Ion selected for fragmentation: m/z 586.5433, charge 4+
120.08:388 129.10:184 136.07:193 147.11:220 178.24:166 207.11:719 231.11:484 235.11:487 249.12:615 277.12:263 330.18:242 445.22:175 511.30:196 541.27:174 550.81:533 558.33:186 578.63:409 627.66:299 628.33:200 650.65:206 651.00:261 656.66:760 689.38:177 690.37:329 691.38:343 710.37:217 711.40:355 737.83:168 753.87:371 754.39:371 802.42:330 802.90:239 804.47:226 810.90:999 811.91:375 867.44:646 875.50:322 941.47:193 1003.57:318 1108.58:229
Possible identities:
  EFVSFLNSSHSPYHTVHNIK, very high, 99%
Molecular formula: C107H155N29O31
Calculated mass: 2342.1444 Da
Precursor error: -0.1 ppm
Matched intensity: 56%
Backbone bonds with an ion: 11 of 19
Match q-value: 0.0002
Assignments:
810.90	y14^2
656.66	y17^3
207.11	internal-SF-CO
867.44	y15^2
249.12	a2
235.11	internal-SF
578.63	y15^3
120.08	Imm-F
753.87	y13^2
711.40	y6
627.66	y16^3
277.12	b2
1108.58	y9
147.11	y1
710.37	y12^2
511.30	y4
136.07	Imm-Y
129.10	y1-H2O

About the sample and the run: Sample conditions: organism: Saccharomyces cerevisiae. Proteins were subjected to digestion with trypsin. Spectra were acquired by HCD fragmentation.